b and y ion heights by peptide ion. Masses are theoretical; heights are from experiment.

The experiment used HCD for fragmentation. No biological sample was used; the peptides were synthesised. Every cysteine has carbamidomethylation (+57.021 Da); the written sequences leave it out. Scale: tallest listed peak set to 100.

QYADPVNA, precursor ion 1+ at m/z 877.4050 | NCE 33
[204.10, 57] (y2),
[292.13, 23] (b2),
[303.17, 11] (y3),
[363.17, 12] (b3),
[400.22, 100] (y4),
[478.19, 24] (b4),
[515.25, 12] (y5),
[575.25, 11] (b5),
[674.31, 15] (b6)

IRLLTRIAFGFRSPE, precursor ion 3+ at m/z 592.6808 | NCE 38
[148.06, 73] (y1),
[245.11, 95] (y2),
[270.19, 17] (b2),
[332.15, 16] (y3),
[377.26, 39] (b6++),
[383.28, 7] (b3),
[469.32, 11] (b8++),
[496.36, 15] (b4),
[542.85, 9] (b9++),
[571.36, 24] (b10++),
[597.41, 8] (b5),
[635.31, 10] (y5),
[644.90, 21] (b11++),
[692.34, 60] (y6),
[697.38, 38] (y12++),
[753.92, 100] (y13++),
[839.40, 46] (y7),
[910.44, 46] (y8),
[1023.53, 20] (y9)

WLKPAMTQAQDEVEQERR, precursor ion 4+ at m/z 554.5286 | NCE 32
[166.11, 5] (y2++),
[175.12, 7] (y1),
[294.66, 3] (y4++),
[300.17, 6] (b2),
[331.22, 8] (y2),
[359.19, 2] (y5++),
[364.20, 1] (b6++),
[408.72, 8] (y6++),
[414.73, 6] (b7++),
[473.24, 24] (y7++),
[478.75, 2] (b8++),
[496.91, 1] (y12+++),
[514.27, 1] (b9++),
[530.75, 31] (y8++),
[588.32, 2] (y4),
[594.78, 38] (y9++),
[596.36, 5] (b5),
[596.62, 9] (y15+++),
[630.30, 100] (y10++),
[639.31, 11] (y16+++),
[694.33, 29] (y11++),
[700.34, 3] (b12++),
[727.40, 8] (b6),
[744.86, 25] (y12++),
[810.38, 5] (y13++),
[816.43, 1] (y6),
[828.44, 3] (b7),
[845.89, 4] (y14++),
[894.42, 17] (y15++)

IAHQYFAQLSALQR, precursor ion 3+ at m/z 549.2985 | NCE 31
[175.12, 10] (y1),
[185.13, 1] (b2),
[287.67, 2] (y5++),
[303.18, 7] (y2),
[322.19, 5] (b3),
[380.69, 4] (b6++),
[416.21, 3] (b7++),
[416.26, 19] (y3),
[450.25, 10] (b4),
[480.24, 5] (b8++),
[487.30, 30] (y4),
[574.33, 100] (y5),
[613.31, 16] (b5),
[687.41, 51] (y6),
[760.38, 20] (b6),
[815.47, 14] (y7),
[831.41, 22] (b7),
[886.51, 2] (y8),
[959.47, 23] (b8)

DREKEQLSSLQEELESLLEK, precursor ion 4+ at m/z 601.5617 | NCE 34
[147.11, 25] (y1),
[201.09, 2] (b3++),
[272.14, 3] (b2),
[276.16, 28] (y2),
[389.24, 37] (y3),
[393.69, 4] (b6++),
[401.18, 5] (b3),
[438.89, 2] (b11+++),
[450.23, 9] (b7++),
[481.91, 4] (b12+++),
[493.75, 10] (b8++),
[502.32, 17] (y4),
[529.27, 10] (b4),
[537.26, 45] (b9++),
[589.36, 76] (y5),
[593.81, 51] (b10++),
[657.84, 41] (b11++),
[718.40, 100] (y6),
[722.36, 39] (b12++),
[786.37, 11] (b6),
[786.88, 42] (b13++),
[831.48, 62] (y7),
[843.42, 2] (b14++),
[899.46, 12] (b7),
[951.46, 2] (b16++),
[960.52, 17] (y8),
[986.49, 6] (b8),
[1073.52, 7] (b9),
[1089.57, 16] (y9),
[1186.61, 4] (b10)

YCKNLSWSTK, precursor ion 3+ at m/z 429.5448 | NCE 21
[147.11, 6] (y1),
[248.16, 6] (y2),
[261.14, 7] (y4++),
[283.62, 2] (b4++),
[304.66, 8] (y5++),
[324.10, 10] (b2),
[335.19, 27] (y3),
[340.17, 12] (b5++),
[383.68, 18] (b6++),
[452.20, 3] (b3),
[476.72, 3] (b7++),
[482.27, 33] (y8++),
[521.27, 68] (y4),
[562.28, 100] (y9++),
[566.24, 13] (b4),
[570.76, 1] (b9++),
[608.30, 49] (y5),
[679.32, 5] (b5),
[721.39, 4] (y6),
[766.36, 5] (b6),
[835.43, 5] (y7)

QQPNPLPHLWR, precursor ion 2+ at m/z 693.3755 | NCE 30
[175.12, 6] (y1),
[257.12, 28] (b2),
[354.70, 3] (y5++),
[361.20, 5] (y2),
[459.77, 12] (y7++),
[474.28, 4] (y3),
[516.79, 4] (y8++),
[565.32, 35] (y9++),
[611.34, 3] (y4),
[708.39, 50] (y5),
[821.48, 1] (y6),
[918.53, 49] (y7),
[1032.57, 6] (y8),
[1129.63, 100] (y9)

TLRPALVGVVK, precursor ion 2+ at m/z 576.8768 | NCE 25
[147.11, 58] (y1),
[215.14, 12] (b2),
[246.18, 61] (y2),
[345.25, 4] (y3),
[371.24, 19] (b3),
[376.24, 2] (b7++),
[402.27, 14] (y4),
[404.76, 31] (b8++),
[454.29, 29] (b9++),
[469.81, 3] (y9++),
[501.34, 5] (y5),
[503.82, 6] (b10++),
[539.33, 2] (b5),
[614.42, 2] (y6),
[652.41, 10] (b6),
[751.48, 17] (b7),
[782.51, 26] (y8),
[808.50, 53] (b8),
[907.57, 100] (b9),
[1006.64, 69] (b10)

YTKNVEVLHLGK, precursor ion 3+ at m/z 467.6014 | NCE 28
[147.11, 10] (y1),
[204.13, 27] (y2),
[227.64, 29] (y4++),
[265.12, 25] (b2),
[284.18, 21] (y5++),
[303.67, 3] (b5++),
[317.22, 44] (y3),
[333.72, 23] (y6++),
[368.19, 26] (b6++),
[393.21, 3] (b3),
[398.24, 7] (y7++),
[417.72, 6] (b7++),
[447.77, 7] (y8++),
[454.28, 80] (y4),
[504.80, 21] (y9++),
[507.26, 22] (b4),
[542.79, 16] (b9++),
[567.36, 82] (y5),
[568.84, 100] (y10++),
[599.33, 8] (b10++),
[606.32, 32] (b5),
[619.37, 89] (y11++),
[627.85, 10] (b11++),
[666.43, 82] (y6),
[735.37, 48] (b6),
[795.47, 42] (y7),
[834.44, 28] (b7),
[894.54, 14] (y8),
[947.52, 12] (b8),
[1008.58, 35] (y9)

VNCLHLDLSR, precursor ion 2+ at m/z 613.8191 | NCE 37
[175.12, 30] (y1),
[214.12, 24] (b2),
[262.15, 8] (y2),
[370.71, 30] (y6++),
[374.15, 30] (b3),
[375.24, 51] (y3),
[427.25, 6] (y7++),
[487.23, 2] (b4),
[490.26, 38] (y4),
[507.26, 14] (y8++),
[564.28, 19] (y9++),
[603.35, 62] (y5),
[624.29, 5] (b5),
[737.38, 2] (b6),
[740.40, 100] (y6),
[852.40, 4] (b7),
[853.49, 34] (y7),
[1013.52, 30] (y8),
[1127.56, 9] (y9)

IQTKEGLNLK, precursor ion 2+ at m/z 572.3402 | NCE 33
[147.11, 46] (y1),
[242.15, 44] (b2),
[260.20, 15] (y2),
[343.20, 5] (b3),
[374.24, 16] (y3),
[401.25, 6] (y7++),
[451.77, 6] (y8++),
[487.32, 5] (y4),
[499.29, 3] (b9++),
[515.80, 13] (y9++),
[544.35, 26] (y5),
[600.34, 6] (b5),
[673.39, 35] (y6),
[770.44, 7] (b7),
[801.48, 29] (y7),
[884.48, 19] (b8),
[902.53, 100] (y8),
[997.57, 7] (b9),
[1030.59, 9] (y9)

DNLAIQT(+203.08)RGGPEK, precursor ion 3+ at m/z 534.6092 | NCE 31
[147.11, 14] (y1),
[230.08, 100] (b2),
[343.16, 43] (b3),
[373.21, 4] (y3),
[414.20, 30] (b4),
[430.23, 2] (y4),
[487.25, 5] (y5),
[527.28, 4] (b5),
[538.27, 4] (y8++),
[594.81, 8] (y9++),
[615.31, 8] (b10++),
[630.33, 15] (y10++),
[643.35, 14] (y6),
[686.88, 2] (y11++)

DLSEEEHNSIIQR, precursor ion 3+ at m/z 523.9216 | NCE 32
[175.12, 7] (y1),
[229.12, 15] (b2),
[303.18, 6] (y2),
[316.15, 2] (b3),
[416.26, 13] (y3),
[434.24, 16] (y7++),
[498.76, 6] (y8++),
[529.35, 5] (y4),
[563.29, 11] (y9++),
[616.38, 12] (y5),
[627.81, 11] (y10++),
[671.32, 100] (y11++),
[730.42, 21] (y6),
[867.48, 10] (y7),
[996.52, 4] (y8),
[1125.56, 3] (y9)